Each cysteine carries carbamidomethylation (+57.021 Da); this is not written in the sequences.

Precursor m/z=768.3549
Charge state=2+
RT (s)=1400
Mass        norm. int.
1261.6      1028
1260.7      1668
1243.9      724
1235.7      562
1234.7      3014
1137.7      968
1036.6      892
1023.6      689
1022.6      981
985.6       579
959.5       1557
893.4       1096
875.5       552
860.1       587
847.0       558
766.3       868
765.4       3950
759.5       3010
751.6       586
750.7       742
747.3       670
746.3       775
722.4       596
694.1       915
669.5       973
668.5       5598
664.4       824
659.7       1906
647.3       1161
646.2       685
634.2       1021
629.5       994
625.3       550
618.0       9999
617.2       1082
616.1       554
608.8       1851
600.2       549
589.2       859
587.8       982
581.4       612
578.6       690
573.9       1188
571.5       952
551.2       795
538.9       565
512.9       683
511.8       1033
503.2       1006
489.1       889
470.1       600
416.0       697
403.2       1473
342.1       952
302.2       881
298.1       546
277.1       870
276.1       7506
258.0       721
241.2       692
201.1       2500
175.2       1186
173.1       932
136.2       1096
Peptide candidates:
1) AETPDEKTICDTR, probability 99%
Calculated mass: 1534.6933 Da
Matched intensity: 60%
Annotation:
- y1, 175.2
- y2, 276.1
- y4, 551.2
- y5, 664.4
- y6, 765.4
- y7, 893.4
- y8, 1022.6
- y8++, 511.8
- y9, 1137.7
- y10, 1234.7
- y10++, 618.0
- y11++, 668.5
- b2, 201.1
- b3, 302.2
- b9, 985.6
- b11, 1260.7
- y5-NH3, 647.3
- y7-H2O, 875.5
- b6-H2O, 625.3
- a2, 173.1
- precursor-H2O++, 759.5
- y6 13C, 766.3
- y8 13C, 1023.6
- y10 13C, 1235.7
- b11 13C, 1261.6

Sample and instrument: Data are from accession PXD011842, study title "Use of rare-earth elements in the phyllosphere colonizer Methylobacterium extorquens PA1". The origin of the sample is Methylorubrum extorquens PA1. Sample details: strain: PA1; material: bacterial cells; setting: in planta (Arabidopsis thaliana phyllosphere). enzyme=trypsin. Fragmentation was carried out by HCD, with Orbitrap Fusion as the instrument. Expect fragment mass errors of up to 0.5 m/z.